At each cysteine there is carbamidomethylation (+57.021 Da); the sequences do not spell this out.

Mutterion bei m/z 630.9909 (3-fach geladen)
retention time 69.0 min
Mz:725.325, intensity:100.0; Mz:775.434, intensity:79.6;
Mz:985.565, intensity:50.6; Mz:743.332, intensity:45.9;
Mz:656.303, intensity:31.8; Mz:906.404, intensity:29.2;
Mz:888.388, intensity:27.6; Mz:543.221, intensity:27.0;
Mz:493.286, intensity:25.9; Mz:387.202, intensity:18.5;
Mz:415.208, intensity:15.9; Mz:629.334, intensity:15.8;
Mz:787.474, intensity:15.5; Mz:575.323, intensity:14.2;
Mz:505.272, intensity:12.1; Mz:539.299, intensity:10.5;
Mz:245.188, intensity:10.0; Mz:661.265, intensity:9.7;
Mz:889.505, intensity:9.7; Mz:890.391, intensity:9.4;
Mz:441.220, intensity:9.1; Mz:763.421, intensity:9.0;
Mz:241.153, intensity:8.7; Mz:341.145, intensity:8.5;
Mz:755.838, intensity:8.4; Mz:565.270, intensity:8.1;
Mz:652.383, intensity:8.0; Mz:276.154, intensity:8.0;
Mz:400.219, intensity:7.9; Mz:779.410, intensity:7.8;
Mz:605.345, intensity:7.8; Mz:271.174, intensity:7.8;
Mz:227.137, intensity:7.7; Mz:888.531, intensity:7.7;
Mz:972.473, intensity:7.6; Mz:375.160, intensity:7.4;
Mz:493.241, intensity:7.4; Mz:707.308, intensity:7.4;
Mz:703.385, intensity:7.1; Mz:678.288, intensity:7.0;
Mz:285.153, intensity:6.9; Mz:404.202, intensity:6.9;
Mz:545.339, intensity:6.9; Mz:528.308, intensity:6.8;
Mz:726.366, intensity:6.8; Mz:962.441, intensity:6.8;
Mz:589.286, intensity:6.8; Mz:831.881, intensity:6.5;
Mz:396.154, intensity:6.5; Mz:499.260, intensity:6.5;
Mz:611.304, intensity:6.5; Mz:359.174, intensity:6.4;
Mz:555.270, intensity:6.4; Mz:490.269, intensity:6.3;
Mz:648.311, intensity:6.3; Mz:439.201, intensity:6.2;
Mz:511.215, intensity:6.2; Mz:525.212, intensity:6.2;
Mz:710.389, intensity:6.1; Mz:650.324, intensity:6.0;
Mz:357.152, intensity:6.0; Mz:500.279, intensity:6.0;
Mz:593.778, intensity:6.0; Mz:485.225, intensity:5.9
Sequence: (+42.01)-HSEFISYPISLWIEK (80%)
Fragment ions: 276.154 y2, 387.202 internal-SLW, 396.154 b3, 493.286 y8++, 525.212 b4-H2O, 543.221 b4, 575.323 y4, 656.303 b5, 725.325 b6-H2O, 743.332 b6, 775.434 y6, 888.388 b7-H2O, 888.531 y7, 906.404 b7, 985.565 y8

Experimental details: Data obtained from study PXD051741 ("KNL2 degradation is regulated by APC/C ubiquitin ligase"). The sample originates from Arabidopsis thaliana. Recorded for this sample: extract: IgG bead affinity purification, in-gel tryptic digest. Enzymatic digestion was performed using trypsin. The instrument in this experiment was maXis.